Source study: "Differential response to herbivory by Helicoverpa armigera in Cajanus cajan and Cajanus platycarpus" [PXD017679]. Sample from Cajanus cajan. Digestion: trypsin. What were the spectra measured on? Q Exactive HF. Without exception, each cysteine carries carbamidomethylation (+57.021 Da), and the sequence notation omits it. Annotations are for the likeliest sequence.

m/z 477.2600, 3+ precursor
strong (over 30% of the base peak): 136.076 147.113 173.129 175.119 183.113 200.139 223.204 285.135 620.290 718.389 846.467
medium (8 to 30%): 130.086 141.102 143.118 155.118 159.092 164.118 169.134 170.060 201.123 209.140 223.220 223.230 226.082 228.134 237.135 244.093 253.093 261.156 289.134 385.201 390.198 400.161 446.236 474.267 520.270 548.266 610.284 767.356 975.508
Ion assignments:
- 147.113: y1 +K
- 846.467: y7
- 975.508: y8 +E
- 228.134: b2 +NL
- 130.086: y1-NH3
- 200.139: a2
Candidates, best first: {"NLLNETNQDLKK": "probable, 90%"}
Mods: none
Formula: C60H104N18O22
Taxon: Cajanus cajan
Neutral mass: 1428.758 Da
Order taken from the database: N1-L2, L3-N4, T6-K11